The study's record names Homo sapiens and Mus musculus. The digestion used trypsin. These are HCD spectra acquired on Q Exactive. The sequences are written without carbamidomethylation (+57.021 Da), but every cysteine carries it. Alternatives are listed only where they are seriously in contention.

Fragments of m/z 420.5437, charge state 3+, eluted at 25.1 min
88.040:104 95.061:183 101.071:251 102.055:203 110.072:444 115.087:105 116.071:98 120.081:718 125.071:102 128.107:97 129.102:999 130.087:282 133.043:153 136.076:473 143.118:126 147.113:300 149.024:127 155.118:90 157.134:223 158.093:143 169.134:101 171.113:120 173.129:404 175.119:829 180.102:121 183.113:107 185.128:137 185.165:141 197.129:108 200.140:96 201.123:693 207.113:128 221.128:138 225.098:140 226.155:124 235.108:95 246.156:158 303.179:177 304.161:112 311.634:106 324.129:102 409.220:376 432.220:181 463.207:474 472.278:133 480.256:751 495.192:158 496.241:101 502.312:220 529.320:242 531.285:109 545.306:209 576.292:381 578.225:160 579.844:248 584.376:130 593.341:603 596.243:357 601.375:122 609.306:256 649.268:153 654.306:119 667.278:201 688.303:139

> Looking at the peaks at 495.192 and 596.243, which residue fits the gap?
The gap is 101.051, which matches threonine (T), residue mass 101.048.

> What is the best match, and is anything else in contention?
DAHGNTALAYAR
Estimated confidence: secure

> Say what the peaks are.
88.040 a1 | 110.072 immonium H | 136.076 immonium Y | 158.093 y1-17 | 175.119 y1 | 246.156 y2 | 324.129 b3 | 409.220 y3 | 480.256 y4 | 495.192 b5 | 578.225 b6-18 | 593.341 y5 | 596.243 b6 | 649.268 b7-18 | 667.278 b7

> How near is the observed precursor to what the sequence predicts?
From the calculated m/z, 420.5424, an error of +3.0 ppm follows.

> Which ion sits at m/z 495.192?
The annotation at m/z 495.192 is b5, which stands for the first 5 residues (DAHGN), charge 1+.

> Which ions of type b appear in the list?
b3, b5, b6 and b7.